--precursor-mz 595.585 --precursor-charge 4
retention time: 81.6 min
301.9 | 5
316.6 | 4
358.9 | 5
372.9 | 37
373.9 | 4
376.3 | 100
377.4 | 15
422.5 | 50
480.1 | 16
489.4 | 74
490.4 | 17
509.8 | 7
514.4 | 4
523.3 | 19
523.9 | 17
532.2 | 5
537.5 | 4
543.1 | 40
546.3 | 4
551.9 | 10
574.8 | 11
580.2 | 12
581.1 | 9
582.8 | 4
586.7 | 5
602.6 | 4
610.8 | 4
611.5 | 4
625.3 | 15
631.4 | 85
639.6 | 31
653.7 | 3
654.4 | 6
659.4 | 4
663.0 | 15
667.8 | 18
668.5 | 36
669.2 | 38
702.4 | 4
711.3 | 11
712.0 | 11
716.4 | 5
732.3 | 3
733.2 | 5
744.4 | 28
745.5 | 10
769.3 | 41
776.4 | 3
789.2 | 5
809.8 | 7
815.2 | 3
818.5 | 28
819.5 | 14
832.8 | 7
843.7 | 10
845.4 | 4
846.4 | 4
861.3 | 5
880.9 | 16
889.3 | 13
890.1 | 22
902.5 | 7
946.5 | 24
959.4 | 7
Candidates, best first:
- (tmt)-STNVIVDSGGFDELGGLLK(tmt) (firm)
Chemical formula: C100[13C]8H177N23[15N]2O34
Monoisotopic mass: 2378.3099 Da
Share of listed intensity explained: 65%
Bond coverage: 10 of 18
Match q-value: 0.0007
From protein: Phosphatidylinositol-binding clathrin assembly protein (PICALM, Q13492)
Protein's organism: Homo sapiens
Neutral mass: 2378.311 Da
What each peak is: y1+ at 376.3, y2+ at 489.4, y9++ at 610.8, y10++ at 639.6, y11++ at 667.8, y13++ at 769.3, y14++ at 818.5, b3+ at 532.2, b4+ at 631.4, b5+ at 744.4, b5++ at 372.9, b6+ at 843.7, b6++ at 422.5, b9++ at 551.9, b10++ at 580.2, b16++ at 889.3, b17++ at 946.5, b9-H2O++ at 543.1, y7++ or b7++ at 480.1, b12++ or y12++ at 711.3, y1+ isotope at 377.4, y2+ isotope at 490.4, b5+ isotope at 745.5

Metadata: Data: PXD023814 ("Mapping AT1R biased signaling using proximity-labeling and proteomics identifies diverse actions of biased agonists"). This sample is of Homo sapiens origin. Recorded for this sample: material: cells (streptavidin-enriched proximity-labeled proteins); genotype: doxycycline-inducible AT1R-APEX overexpression; extract: biotin-streptavidin enrichment; method: TMT multiplexed labeling, Orbitrap. Cleaved with trypsin. The technique used to fragment the peptides was CID. Fragment masses are of low resolution, good to about 0.5 m/z.